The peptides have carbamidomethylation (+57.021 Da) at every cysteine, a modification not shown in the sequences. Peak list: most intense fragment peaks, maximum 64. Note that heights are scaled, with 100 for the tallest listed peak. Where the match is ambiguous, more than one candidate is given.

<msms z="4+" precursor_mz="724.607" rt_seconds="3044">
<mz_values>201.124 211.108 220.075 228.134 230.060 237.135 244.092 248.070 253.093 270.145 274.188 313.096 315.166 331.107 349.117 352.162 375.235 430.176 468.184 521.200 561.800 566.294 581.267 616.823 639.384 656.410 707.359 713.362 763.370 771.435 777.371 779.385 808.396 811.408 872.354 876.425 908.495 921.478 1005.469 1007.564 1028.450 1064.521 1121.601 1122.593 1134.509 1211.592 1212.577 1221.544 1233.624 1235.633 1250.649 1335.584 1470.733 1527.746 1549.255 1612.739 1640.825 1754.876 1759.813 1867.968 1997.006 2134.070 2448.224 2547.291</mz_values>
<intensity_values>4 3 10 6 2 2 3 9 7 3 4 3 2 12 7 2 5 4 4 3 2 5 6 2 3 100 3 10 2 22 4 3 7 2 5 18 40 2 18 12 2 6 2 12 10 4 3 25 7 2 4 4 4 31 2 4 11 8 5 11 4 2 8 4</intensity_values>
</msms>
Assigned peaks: 274.188: y2 +VR; 375.235: y3 +T; 656.410: y6 +PAI; 771.435: y7 +D; 908.495: y8 +H; 1007.564: y9 +V; 1122.593: y10 +D; 561.800: y10(2+); 1250.649: y11 +Q; 707.359: y12(2+) +Y; 1470.733: y13 +G; 1527.746: y14 +G; 1640.825: y15 +L; 1754.876: y16 +N; 1867.968: y17 +L; 1997.006: y18 +E; 2134.070: y19 +H; 2448.224: y22 +LSN; 2547.291: y23 +V; 248.070: b2 +CS; 349.117: b3 +T; 1028.450: b9; 639.384: y6-17; 1233.624: y11-17; 616.823: y11-18(2+); 230.060: b2-18; 331.107: b3-18; 430.176: b4-18; 220.075: a2; 201.124: int. TV; 237.135: int. VH; 244.092: int. QD; 253.093: int. HD; 352.162: int. DVH; 468.184: int. SNHE
Ranked matches:
#1 CSTVLSNHELNLGGYQDVHDPAITVR | confident
Modifications: only the fixed ones
Elemental formula: C123H195N37O42S
Theoretical neutral mass: 2894.3981 Da
Backbone bonds with an ion: 19 of 25
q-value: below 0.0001
Neutral mass: 2894.399 Da
Looks chimeric with: LNSEEYFYEVR [z=2] - 228.134: b2; 315.166: b3; 566.294: y4; 713.362: y5; 876.425: y6; 1005.469: y7; 1134.509: y8; 1221.544: y9; 1335.584: y10

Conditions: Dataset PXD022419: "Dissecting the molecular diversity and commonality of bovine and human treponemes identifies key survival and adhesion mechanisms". Recorded for this sample: organism: Treponema phagedenis; material: cell pellet. Protease for the digest: trypsin. The spectra were recorded on Q Exactive.